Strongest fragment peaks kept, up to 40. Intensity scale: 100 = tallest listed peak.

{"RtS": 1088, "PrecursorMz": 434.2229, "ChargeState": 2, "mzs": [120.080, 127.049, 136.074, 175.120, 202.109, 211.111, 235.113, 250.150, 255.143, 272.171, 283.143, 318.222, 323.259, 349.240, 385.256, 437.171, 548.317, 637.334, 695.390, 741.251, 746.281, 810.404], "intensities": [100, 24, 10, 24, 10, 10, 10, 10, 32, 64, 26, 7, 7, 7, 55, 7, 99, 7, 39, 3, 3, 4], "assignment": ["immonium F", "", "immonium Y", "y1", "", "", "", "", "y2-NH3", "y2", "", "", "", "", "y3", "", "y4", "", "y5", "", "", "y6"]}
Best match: GDFYIPR (prob. 99%)
Chemical formula: C41H58N10O11
Error: +3.0 ppm
Matched intensity: 76%
Bonds covered: 6 of 6
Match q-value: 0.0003
Measured neutral mass: 866.431 Da
Residues whose order the peaks leave open: none

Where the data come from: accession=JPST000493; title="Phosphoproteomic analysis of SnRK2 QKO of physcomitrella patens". The study looks for phosphoproteins that act downstream of SnRK2 protein kinases in abscisic acid (ABA) signalling in the moss Physcomitrella patens. Phosphoproteomes of a SnRK2 quadruple knockout mutant were measured by label-free LC-MS/MS, presumably alongside wild type. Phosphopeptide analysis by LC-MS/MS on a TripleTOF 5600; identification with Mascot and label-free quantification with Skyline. Experimental condition: organism: Physcomitrella patens. The peptides result from digestion with trypsin. The peptides were measured on TripleTOF 5600.